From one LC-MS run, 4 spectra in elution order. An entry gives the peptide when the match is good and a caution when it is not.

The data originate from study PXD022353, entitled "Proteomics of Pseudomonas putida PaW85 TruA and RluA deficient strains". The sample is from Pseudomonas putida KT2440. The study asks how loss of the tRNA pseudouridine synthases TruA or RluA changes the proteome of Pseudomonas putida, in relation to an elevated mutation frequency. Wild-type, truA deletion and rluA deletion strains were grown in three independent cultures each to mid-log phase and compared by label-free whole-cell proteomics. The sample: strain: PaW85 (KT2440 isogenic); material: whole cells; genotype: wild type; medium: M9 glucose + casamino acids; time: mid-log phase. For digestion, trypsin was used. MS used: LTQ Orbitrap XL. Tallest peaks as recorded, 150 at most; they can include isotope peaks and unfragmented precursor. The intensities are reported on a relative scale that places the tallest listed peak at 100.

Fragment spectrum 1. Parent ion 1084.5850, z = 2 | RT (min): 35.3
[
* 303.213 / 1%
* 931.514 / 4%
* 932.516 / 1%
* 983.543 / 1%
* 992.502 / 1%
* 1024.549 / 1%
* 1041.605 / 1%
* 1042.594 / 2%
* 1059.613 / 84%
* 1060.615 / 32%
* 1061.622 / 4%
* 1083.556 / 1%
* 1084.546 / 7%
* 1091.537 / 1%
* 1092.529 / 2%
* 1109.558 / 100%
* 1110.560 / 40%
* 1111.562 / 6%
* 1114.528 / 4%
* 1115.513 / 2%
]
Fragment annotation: no assignments
Interpretation: no peptide assigned

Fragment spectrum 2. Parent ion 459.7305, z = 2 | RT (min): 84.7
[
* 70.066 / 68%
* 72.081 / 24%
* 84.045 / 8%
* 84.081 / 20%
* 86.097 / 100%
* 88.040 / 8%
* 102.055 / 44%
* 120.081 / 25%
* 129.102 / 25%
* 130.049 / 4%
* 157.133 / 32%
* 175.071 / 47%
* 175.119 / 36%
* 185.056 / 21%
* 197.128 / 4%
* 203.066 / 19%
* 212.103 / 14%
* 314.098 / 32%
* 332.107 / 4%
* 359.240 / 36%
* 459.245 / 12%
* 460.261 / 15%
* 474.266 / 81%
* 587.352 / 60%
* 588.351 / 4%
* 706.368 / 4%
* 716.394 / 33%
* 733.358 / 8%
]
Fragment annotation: 175.12: y1, 359.24: y3, 474.27: y4, 587.35: y5, 716.39: y6, 203.07: b2, 332.11: b3, 185.06: b2-H2O, 314.10: b3-H2O, 88.04: a1, 175.07: a2, 84.05: E-H2O immonium, 86.10: L/I immonium, 102.06: E immonium, 588.35: y5+i
Interpretation: DSEIDALR
Estimated confidence: 45%
Other contenders: DSELDALR - 45%

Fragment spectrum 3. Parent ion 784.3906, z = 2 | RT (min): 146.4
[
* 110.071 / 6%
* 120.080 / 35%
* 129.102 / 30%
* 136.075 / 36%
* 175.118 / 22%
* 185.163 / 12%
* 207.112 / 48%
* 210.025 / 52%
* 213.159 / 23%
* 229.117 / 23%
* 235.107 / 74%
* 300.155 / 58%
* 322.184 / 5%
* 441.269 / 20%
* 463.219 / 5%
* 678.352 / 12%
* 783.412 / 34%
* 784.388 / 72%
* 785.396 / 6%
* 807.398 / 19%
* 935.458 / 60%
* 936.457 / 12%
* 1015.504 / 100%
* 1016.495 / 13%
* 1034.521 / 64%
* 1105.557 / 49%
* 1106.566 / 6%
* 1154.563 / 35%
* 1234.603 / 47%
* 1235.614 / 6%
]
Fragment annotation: no assignments
Interpretation: no reliable match

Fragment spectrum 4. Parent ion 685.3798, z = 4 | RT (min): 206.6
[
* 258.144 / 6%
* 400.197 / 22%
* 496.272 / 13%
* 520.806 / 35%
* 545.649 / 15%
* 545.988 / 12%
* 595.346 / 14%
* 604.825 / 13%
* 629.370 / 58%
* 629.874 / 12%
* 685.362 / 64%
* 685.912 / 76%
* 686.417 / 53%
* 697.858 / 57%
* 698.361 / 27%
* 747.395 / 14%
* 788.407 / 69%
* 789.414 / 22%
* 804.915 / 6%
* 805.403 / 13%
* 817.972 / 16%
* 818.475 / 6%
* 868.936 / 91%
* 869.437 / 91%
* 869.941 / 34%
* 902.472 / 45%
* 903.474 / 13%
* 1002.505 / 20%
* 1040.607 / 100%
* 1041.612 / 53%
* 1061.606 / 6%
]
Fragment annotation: no assignments
Interpretation: no reliable match